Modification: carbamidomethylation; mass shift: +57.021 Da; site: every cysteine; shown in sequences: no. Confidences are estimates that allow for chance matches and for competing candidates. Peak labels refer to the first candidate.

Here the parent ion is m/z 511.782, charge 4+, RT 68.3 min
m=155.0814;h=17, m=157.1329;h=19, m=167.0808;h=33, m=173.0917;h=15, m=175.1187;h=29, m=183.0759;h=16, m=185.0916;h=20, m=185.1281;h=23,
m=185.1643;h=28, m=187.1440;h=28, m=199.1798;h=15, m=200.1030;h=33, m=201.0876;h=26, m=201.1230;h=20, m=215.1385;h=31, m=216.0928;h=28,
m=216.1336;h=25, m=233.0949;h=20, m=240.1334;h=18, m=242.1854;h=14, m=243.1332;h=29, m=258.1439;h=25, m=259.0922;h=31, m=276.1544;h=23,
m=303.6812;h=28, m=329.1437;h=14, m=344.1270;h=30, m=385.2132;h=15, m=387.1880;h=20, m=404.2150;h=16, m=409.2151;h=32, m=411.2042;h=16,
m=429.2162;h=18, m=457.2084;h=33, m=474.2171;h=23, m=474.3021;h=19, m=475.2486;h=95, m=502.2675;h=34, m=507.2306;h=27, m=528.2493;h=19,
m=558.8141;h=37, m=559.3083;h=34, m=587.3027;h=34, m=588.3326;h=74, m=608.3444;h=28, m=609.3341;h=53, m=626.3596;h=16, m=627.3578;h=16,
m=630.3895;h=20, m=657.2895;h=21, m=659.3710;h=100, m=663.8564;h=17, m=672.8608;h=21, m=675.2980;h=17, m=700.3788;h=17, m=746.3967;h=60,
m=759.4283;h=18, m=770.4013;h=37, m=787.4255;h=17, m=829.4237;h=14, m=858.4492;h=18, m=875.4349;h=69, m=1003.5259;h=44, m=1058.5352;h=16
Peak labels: 175.1187 (y_1), 409.2151 (y_3), 609.3341 (y_5), 746.3967 (y_6), 875.4349 (y_7), 1003.5259 (y_8), 502.2675 (y_8++), 558.8141 (y_9++), 608.3444 (y_10++), 672.8608 (y_11++), 216.1336 (b_2), 173.0917 (b_3++), 474.2171 (b_4), 587.3027 (b_5), 700.3788 (b_6), 829.4237 (b_7), 429.2162 (y_7-H2O++), 663.8564 (y_11-H2O++), 559.3083 (a_5), 387.1880 (internal KEE)
Leading candidate: SKEEILEVIKEHVTYAR (confidence 0.99)
Elemental formula: C91H150N24O29 | Theoretical neutral mass: 2043.1001 Da | Share of listed intensity explained: 35% | Organism: Streptococcus mutans
Another precursor seems to contribute: EMTLAEAQALAQEK, charge 3, m/z 511.59; its peaks: 276.1544 (y_2), 404.2150 (y_3), 475.2486 (y_4), 588.3326 (y_5), 659.3710 (y_6), 675.2980 (b_6), 787.4255 (y_7)

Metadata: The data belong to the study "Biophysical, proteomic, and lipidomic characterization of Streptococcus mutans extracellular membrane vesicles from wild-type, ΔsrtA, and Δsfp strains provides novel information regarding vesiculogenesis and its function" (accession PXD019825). The material is from Streptococcus mutans serotype C. The sample: material: cytoplasmic membrane; medium: Terleckyj defined medium; genotype: wild type. The peptides result from digestion with trypsin. Spectrometer: Q Exactive HF.